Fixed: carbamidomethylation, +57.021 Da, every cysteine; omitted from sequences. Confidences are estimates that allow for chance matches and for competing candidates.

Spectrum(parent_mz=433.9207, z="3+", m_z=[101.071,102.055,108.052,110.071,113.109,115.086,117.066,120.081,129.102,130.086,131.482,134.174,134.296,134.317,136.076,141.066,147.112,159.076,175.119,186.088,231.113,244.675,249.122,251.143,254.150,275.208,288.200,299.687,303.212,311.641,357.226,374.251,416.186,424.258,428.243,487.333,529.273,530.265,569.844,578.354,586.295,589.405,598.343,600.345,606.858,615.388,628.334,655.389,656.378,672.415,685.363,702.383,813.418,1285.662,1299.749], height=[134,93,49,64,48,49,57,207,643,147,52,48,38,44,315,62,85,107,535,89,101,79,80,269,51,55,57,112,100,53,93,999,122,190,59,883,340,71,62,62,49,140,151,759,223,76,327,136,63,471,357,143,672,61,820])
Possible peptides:
1. SGDRLVGQIAKR (99%)
Elemental formula: C54H98N20O17
Monoisotopic mass: 1298.7419 Da
Precursor mass error: -1.2 ppm
Share of listed intensity explained: 69%
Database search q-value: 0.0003
Interpreted peaks:
101.07 → Q immonium
117.07 → a2
175.12 → y1
186.09 → int. GQ
299.69 → y5-17^2
303.21 → y2
357.23 → y3-17
374.25 → y3
416.19 → b4
428.24 → parent-17^3
487.33 → y4
529.27 → b5
569.84 → y10-17^2
578.35 → y10^2
598.34 → y11-17^2
600.35 → a6
606.86 → y11^2
615.39 → y5
628.33 → b6
655.39 → y6-17
672.42 → y6
685.36 → b7
813.42 → b8
1299.75 → parent

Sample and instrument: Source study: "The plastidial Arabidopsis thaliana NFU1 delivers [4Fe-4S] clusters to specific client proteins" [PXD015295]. Sample source (organism): Arabidopsis thaliana. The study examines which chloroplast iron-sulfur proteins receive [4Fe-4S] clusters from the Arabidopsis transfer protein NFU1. Sample conditions: material: seedlings; time: 14 days; extract: anti-GFP co-immunoprecipitate. For digestion, trypsin was used. Run on Q Exactive. Processing: isotope clusters collapsed and converted to charge 1; other peaks left as measured.